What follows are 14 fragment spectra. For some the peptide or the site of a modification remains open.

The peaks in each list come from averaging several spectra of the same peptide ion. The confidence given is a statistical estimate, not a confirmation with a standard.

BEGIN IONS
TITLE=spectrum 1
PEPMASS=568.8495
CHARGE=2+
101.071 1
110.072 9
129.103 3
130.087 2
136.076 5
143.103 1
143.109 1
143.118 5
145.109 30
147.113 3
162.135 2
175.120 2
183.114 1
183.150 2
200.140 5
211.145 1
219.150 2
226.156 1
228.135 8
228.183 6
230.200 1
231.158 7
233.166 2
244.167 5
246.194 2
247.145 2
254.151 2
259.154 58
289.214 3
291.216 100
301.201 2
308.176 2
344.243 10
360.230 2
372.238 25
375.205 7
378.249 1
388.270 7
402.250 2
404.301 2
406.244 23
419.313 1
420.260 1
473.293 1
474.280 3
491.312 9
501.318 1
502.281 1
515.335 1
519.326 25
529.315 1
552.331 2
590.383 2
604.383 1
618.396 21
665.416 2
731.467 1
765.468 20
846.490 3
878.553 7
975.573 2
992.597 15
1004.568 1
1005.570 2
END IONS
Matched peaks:
291.216: y1
259.154: b1
145.109: tag ion
372.238: b2
519.326: y3
406.244: y2
765.468: y5
344.243: a2
491.312: a3
878.553: y6
231.158: a1
846.490: b6
247.145: int(FV)
219.150: int(FV-CO)
360.230: int(IFV)
731.467: b5
502.281: b3-NH3
501.318: y3-H2O
Possible identities:
  [iTRAQ4plex]-NIFVLDK[iTRAQ4plex] (98%)

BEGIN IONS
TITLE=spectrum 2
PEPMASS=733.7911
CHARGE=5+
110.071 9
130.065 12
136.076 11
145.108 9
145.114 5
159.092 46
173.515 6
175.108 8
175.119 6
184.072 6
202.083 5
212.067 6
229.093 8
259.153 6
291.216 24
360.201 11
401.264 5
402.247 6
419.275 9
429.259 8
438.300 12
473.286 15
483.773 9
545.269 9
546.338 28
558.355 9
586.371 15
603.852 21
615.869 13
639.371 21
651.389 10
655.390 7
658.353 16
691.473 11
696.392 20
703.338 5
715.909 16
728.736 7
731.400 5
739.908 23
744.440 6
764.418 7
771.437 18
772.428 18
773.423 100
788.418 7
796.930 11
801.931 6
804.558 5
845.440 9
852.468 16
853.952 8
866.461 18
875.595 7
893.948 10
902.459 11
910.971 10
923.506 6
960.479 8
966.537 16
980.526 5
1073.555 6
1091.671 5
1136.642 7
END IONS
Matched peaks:
773.423: b12++
159.092: W immonium
546.338: y7++
291.216: y1
739.908: y11++
603.852: y8++
639.371: y9++
696.392: y10++
866.461: b13++
715.909: b11++
473.286: b3
586.371: b4
615.869: b9++
438.300: y5++
796.930: y12++
902.459: y14-NH3++
691.473: y3
360.201: b2
910.971: y14++
651.389: b10++
558.355: b8++
419.275: y2
145.108: tag ion
845.440: y13-NH3++
853.952: y13++
229.093: int(NN)
788.418: y12-NH3++
875.595: y5
655.390: b5-H2O
764.418: b12-H2O++
184.072: int(NS-H2O)
744.440: b6
259.153: b1
402.247: y2-NH3
731.400: y11-NH3++
804.558: y4
1091.671: y7
202.083: int(NS)
401.264: y2-H2O
Possible identities:
  [iTRAQ4plex]-NTILSAVK[iTRAQ4plex]DAEDWLNNNSNADSEALK[iTRAQ4plex]QK[iTRAQ4plex] (99%)

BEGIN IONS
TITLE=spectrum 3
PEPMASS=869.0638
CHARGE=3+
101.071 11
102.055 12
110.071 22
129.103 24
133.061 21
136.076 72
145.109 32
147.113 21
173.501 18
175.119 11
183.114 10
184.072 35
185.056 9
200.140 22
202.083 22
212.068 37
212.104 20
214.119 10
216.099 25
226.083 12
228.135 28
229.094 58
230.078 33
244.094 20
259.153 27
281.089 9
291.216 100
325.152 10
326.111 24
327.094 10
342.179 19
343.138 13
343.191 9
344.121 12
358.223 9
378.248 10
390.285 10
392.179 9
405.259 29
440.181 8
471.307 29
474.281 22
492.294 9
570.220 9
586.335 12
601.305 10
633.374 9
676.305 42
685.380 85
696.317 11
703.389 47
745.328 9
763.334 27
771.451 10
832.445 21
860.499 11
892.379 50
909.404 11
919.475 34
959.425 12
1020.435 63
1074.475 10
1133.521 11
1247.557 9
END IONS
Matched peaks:
291.216: y1
685.380: y5-H3PO4
1020.435: b8
892.379: b7
676.305: b5
919.475: y7-H3PO4
145.109: tag ion
405.259: y2
259.153: b1
763.334: b6
474.281: y3-H3PO4
832.445: y6-H3PO4
342.179: int(INN)
343.138: int(NNN)
102.055: E immonium
101.071: Q immonium
1133.521: b9
745.328: b6-H2O
343.191: y5-H3PO4++
392.179: y5++
1247.557: b10
Possible identities:
  [iTRAQ4plex]-NTSNDSEQINNNLSFPNS[Phospho]NK[iTRAQ4plex] (90%)
  [iTRAQ4plex]-NTSNDSEQINNNLS[Phospho]FPNSNK[iTRAQ4plex] (10%)
The doubt is over which residue is modified.

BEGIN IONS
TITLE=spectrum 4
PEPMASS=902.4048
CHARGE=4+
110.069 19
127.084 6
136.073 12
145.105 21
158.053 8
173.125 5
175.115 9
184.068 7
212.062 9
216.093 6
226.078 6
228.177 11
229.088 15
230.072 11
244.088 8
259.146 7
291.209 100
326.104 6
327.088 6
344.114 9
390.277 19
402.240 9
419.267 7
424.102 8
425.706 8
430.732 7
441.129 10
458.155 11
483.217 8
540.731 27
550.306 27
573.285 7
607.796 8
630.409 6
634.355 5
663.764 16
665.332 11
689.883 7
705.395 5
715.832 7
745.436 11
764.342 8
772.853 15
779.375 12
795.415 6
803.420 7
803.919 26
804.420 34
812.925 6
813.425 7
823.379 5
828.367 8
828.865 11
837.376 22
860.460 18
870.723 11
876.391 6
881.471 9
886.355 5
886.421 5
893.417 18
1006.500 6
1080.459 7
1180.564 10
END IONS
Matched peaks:
291.209: y1
550.306: y3
837.376: b13-H3PO4++
145.105: tag ion
390.277: y2
860.460: b5
893.417: y6
229.088: int(NN)
772.853: b12-H3PO4++
779.375: y5
665.332: y4
230.072: int(ND)
745.436: b4
1180.564: y9
344.114: int(NND)
244.088: int(EN)
607.796: b9-H3PO4++
430.732: b5++
715.832: b11-H3PO4++
573.285: b8++
259.146: b1
630.409: b3
226.078: int(EN-H2O)
876.391: y6-NH3
216.093: int(EN-CO)
1006.500: y7
886.355: b13++
Possible identities:
  [iTRAQ4plex]-NVK[iTRAQ4plex]DDGNNS[Phospho]SENEVGGNNDVSSLNNDC[Carbamidomethyl]VK[iTRAQ4plex] (80%)
  [iTRAQ4plex]-NVK[iTRAQ4plex]DDGNNSS[Phospho]ENEVGGNNDVSSLNNDC[Carbamidomethyl]VK[iTRAQ4plex] (20%)
The doubt is over which residue is modified.

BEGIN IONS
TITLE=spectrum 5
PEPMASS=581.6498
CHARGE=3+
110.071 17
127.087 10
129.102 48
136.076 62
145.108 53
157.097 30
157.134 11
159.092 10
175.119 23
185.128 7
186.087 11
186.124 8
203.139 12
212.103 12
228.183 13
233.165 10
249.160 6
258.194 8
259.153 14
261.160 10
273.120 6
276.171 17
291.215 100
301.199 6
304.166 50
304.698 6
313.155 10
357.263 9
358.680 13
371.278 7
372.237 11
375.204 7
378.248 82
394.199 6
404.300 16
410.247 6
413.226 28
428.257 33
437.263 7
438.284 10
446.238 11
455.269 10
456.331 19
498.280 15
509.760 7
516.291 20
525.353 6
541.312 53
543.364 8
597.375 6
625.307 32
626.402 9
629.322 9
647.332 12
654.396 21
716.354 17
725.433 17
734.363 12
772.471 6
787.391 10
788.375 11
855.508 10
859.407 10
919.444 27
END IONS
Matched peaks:
291.215: y1
378.248: y2
136.076: Y immonium
145.108: tag ion
541.312: y3
919.444: b8
654.396: y4
516.291: b4
716.354: b6-H2O
725.433: y5
498.280: b4-H2O
259.153: b1
734.363: b6
647.332: b5
788.375: b7-NH3
157.134: int(AL-CO)
372.237: b2
186.087: int(AN)
787.391: b7-H2O
629.322: b5-H2O
185.128: int(AL)
273.120: int(SAN)
Possible identities:
  [iTRAQ4plex]-NIGSMSANVALYSK[iTRAQ4plex] (99%)

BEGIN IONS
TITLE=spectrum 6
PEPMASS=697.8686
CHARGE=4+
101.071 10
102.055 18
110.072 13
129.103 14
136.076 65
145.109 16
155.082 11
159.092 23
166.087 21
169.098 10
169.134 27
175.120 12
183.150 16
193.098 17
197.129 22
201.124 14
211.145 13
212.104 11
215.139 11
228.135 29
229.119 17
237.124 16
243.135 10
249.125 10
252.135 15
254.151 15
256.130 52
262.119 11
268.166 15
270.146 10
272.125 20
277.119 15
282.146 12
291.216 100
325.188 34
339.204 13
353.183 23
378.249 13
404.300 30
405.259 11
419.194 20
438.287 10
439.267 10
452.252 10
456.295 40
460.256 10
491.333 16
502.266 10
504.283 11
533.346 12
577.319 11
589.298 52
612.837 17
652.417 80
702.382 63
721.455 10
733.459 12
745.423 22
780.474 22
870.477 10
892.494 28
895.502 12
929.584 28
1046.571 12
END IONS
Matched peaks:
652.417: y6
702.382: b5
589.298: b4
456.295: y4
325.188: int(GAPV)
780.474: y8
102.055: E immonium
145.109: tag ion
252.135: int(PAT-H2O)
268.166: int(APV)
175.120: y1
895.502: y9
439.267: y4-NH3
270.146: int(PAT)
870.477: b7
460.256: b3
438.287: y4-H2O
Possible identities:
  [iTRAQ4plex]-SEVEIPATVTAFVFEEDGAPVPALR (90%)

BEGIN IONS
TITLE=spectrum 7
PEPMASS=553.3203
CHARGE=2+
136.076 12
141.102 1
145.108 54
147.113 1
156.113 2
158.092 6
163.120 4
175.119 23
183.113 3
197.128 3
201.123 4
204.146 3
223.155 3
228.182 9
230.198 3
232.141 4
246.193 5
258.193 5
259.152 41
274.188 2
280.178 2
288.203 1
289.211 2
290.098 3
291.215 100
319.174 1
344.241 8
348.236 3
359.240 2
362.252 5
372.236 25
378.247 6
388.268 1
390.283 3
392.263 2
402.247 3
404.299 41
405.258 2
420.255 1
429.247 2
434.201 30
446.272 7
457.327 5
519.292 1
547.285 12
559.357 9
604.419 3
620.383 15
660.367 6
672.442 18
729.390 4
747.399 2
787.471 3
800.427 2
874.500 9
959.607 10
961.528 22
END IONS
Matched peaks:
145.108: tag ion
434.201: b3
175.119: y1
672.442: y6
547.285: b4
874.500: y8
559.357: y5
446.272: y4
660.367: b5
158.092: y1-NH3
232.141: b1
729.390: b6-H2O
204.146: a1
787.471: y7
429.247: y4-NH3
800.427: b7-H2O
359.240: y3
280.178: y5++
747.399: b6
288.203: y2
519.292: a4
319.174: b2
Possible identities:
  [iTRAQ4plex]-SSDIISALR (99%)

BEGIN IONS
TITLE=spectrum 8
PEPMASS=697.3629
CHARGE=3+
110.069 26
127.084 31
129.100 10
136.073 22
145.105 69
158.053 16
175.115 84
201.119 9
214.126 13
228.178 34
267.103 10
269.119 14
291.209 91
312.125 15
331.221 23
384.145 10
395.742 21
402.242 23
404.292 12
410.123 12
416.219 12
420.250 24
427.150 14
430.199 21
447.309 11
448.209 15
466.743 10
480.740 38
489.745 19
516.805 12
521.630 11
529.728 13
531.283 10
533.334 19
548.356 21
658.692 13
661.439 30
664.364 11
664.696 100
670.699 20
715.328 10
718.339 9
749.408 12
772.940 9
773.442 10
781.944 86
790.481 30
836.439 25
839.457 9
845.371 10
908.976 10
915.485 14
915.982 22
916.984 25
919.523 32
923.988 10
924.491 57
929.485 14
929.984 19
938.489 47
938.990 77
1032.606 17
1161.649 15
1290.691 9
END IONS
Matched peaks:
664.696: prec-H3PO4+++
781.944: y10++
175.115: y1
145.105: tag ion
480.740: b6-H3PO4++
919.523: y6
790.481: y5
661.439: y4
331.221: y4++
430.199: b3-H3PO4
548.356: y3
395.742: y5++
1032.606: y7
1161.649: y8
529.728: b6++
416.219: b5-H3PO4++
516.805: y7++
447.309: y2
521.630: y10+++
773.442: y5-NH3
531.283: int(K[iTRAQ4plex]EE)
772.940: y10-H2O++
1290.691: y9
839.457: y11++
Possible identities:
  [iTRAQ4plex]-S[Phospho]TDK[iTRAQ4plex]EEIEELTK[iTRAQ4plex]R (90%)
  [iTRAQ4plex]-ST[Phospho]DK[iTRAQ4plex]EEIEELTK[iTRAQ4plex]R (5%)
The doubt is over which residue is modified.

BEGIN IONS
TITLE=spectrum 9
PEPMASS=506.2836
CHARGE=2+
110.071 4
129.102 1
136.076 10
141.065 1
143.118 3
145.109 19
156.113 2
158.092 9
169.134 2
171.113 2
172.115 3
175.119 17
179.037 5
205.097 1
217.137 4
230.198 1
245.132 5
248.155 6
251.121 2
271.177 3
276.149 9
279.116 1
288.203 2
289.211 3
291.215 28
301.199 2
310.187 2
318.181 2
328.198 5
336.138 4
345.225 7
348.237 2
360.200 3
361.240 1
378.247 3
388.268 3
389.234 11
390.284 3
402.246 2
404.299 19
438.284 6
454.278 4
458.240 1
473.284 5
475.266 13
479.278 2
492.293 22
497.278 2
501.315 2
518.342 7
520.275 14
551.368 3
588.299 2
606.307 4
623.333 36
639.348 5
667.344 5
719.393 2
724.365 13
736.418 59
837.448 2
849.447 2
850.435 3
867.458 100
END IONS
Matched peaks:
736.418: y6
623.333: y5
492.293: y4
145.109: tag ion
175.119: y1
520.275: b3
475.266: y4-NH3
724.365: b5
389.234: b2
158.092: y1-NH3
276.149: b1
345.225: y3
248.155: a1
328.198: y3-NH3
245.132: int(LM)
639.348: a4
667.344: b4
606.307: y5-NH3
336.138: int(MFG)
217.137: int(LM-CO)
360.200: y6-NH3++
143.118: int(GL-CO)
271.177: y2-NH3
288.203: y2
251.121: int(MF-CO)
497.278: prec-H2O++
318.181: int(FGL)
719.393: y6-NH3
171.113: int(GL)
837.448: b6
361.240: a2
205.097: int(FG)
279.116: int(MF)
Possible identities:
  [iTRAQ4plex]-MLMFGLR (99%)

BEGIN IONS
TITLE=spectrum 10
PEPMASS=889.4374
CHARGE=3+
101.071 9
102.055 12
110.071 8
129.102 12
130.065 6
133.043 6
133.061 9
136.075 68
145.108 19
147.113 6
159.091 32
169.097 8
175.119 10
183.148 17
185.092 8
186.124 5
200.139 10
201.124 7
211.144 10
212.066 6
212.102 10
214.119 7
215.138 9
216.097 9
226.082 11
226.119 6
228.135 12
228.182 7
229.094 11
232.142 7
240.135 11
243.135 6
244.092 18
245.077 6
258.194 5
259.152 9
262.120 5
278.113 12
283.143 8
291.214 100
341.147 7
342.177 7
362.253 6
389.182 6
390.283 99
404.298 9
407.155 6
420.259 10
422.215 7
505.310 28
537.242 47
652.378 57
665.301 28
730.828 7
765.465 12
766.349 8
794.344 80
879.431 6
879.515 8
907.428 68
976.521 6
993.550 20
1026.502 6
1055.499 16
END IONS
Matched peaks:
291.214: y1
390.283: y2
794.344: b5
907.428: b6
136.075: Y immonium
652.378: y4
537.242: b3
505.310: y3
665.301: b4
993.550: y7
145.108: tag ion
244.092: int(DQ)
278.113: int(YN)
228.135: int(NI)
102.055: E immonium
765.465: y5
229.094: int(NN)
200.139: int(NI-CO)
259.152: b1
101.071: Q immonium
215.138: int(EL-CO)
216.097: int(DQ-CO)
766.349: a5
214.119: int(NV)
342.177: int(NNI)
422.215: b2
879.431: a6
407.155: int(YDQ)
976.521: y7-NH3
243.135: int(EL)
186.124: int(NV-CO)
Possible identities:
  [iTRAQ4plex]-NYDQELFYNENVNNIFDVK[iTRAQ4plex] (99%)

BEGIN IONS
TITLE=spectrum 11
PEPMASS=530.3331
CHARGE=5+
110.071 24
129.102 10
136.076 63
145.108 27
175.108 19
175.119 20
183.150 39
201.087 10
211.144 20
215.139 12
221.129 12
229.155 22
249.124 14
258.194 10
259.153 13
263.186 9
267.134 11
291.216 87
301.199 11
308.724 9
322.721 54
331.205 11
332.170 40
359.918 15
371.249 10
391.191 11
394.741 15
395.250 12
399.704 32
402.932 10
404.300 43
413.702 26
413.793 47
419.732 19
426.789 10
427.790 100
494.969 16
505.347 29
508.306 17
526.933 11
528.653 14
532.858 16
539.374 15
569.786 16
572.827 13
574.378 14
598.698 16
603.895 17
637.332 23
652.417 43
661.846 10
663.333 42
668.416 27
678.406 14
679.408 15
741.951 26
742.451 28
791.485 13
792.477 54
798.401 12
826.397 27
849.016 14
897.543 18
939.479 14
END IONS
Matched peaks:
427.790: b5++
291.216: y1
792.477: y9++
322.721: b3++
742.451: y8++ 13C
145.108: tag ion
668.416: y7++
741.951: y8++
897.543: y11++
603.895: y6++
532.858: b7++
494.969: y8+++
598.698: y11+++
539.374: y5++
359.918: y5+++
528.653: y9+++
574.378: b8-H2O++
849.016: y10++
259.153: b1
526.933: prec-NH3^5
371.249: b4++
402.932: y6+++
Possible identities:
  [iTRAQ4plex]-NIK[iTRAQ4plex]PLPLTFEEIK[iTRAQ4plex]EK[iTRAQ4plex]K[iTRAQ4plex] (99%)

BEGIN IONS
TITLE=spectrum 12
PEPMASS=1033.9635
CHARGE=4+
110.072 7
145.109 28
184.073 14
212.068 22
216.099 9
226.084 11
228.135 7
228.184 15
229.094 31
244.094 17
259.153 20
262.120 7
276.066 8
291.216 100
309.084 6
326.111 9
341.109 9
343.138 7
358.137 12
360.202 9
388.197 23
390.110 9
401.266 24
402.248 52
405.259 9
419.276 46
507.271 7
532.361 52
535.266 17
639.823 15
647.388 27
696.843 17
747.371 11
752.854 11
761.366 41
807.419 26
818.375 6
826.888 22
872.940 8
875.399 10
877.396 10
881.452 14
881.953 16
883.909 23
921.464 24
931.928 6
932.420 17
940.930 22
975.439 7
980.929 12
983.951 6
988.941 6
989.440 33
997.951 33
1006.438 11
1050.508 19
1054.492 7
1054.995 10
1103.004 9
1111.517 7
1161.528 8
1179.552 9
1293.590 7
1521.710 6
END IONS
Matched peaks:
291.216: y1
532.361: y3
402.248: y2-NH3
419.276: y2
761.366: b10++
997.951: b14++
229.094: int(NN)
145.109: tag ion
647.388: y4
807.419: y5
921.464: y6
401.266: y2-H2O
388.197: b2
883.909: b12++
940.930: b13++
826.888: b11++
259.153: b1
1050.508: y7
535.266: b3
696.843: b9++
932.420: b13-NH3++
244.094: int(NE)
639.823: b8++
358.137: int(NNE)
752.854: b10-NH3++
226.084: int(NE-H2O)
1006.438: b7
877.396: b6
875.399: b12-NH3++
1054.995: b15++ 13C
390.110: int(NC[Carbamidomethyl]D)
1179.552: y8
1103.004: b16-NH3++
360.202: a2
216.099: int(NE-CO)
276.066: int(C[Carbamidomethyl]D)
507.271: a3
228.135: int(NL)
262.120: int(FN)
1293.590: y9
1111.517: b16++
343.138: int(NNN)
1054.492: b15++
988.941: b14-H2O++
931.928: b13-H2O++
818.375: b11-NH3++
Possible identities:
  [iTRAQ4plex]-NEFNNNEK[iTRAQ4plex]NEMNNNLNNEFNNNEENC[Carbamidomethyl]DIQK[iTRAQ4plex] (98%)

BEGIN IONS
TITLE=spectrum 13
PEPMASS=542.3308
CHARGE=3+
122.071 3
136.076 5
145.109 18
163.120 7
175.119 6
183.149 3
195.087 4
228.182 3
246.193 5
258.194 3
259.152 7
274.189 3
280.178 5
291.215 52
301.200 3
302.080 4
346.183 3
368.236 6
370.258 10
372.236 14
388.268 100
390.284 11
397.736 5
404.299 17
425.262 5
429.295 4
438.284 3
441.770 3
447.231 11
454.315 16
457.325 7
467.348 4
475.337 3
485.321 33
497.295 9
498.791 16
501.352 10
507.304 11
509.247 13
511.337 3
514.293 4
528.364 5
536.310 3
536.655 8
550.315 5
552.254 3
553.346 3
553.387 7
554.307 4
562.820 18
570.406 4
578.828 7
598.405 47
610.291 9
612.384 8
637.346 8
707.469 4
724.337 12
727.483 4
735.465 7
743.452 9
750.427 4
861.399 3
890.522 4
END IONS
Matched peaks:
388.268: y2
291.215: y1
598.405: b4
485.321: b3
562.820: b8++
145.109: tag ion
498.791: b7++
372.236: b2
370.258: y2-H2O
501.352: y3
743.452: y5
536.655: prec-NH3+++
612.384: y4-NH3
259.152: b1
457.325: a3
735.465: b5
368.236: b5++
514.293: y7++
570.406: a4
554.307: b8-NH3++
707.469: a5
890.522: y6
274.189: y1-NH3
441.770: b6++
Possible identities:
  [iTRAQ4plex]-NILLHFNQLPK[iTRAQ4plex] (99%)

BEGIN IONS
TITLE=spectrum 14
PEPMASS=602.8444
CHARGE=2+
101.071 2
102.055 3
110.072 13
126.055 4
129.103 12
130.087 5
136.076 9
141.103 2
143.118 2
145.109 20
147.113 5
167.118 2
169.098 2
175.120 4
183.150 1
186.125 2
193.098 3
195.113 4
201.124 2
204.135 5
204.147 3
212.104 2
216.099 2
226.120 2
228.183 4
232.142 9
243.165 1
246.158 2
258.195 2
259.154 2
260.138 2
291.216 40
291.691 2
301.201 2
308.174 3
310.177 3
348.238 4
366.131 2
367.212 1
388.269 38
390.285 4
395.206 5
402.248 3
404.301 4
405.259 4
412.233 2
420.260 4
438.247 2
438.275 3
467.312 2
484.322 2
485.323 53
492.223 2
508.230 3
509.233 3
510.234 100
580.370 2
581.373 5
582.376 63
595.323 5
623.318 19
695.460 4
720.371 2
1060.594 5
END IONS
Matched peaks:
510.234: b3
582.376: y4
485.323: y3
291.216: y1
388.269: y2
145.109: tag ion
623.318: b4
232.142: b1
136.076: Y immonium
595.323: a4
395.206: b2
195.113: int(PP)
695.460: y5
204.147: a1
720.371: b5
167.118: int(PP-CO)
467.312: y3-H2O
291.691: y4++
492.223: b3-H2O
367.212: a2
Possible identities:
  [iTRAQ4plex]-SYDIPPPK[iTRAQ4plex] (99%)

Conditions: Species of origin: Plasmodium falciparum. The fragmentation method was HCD.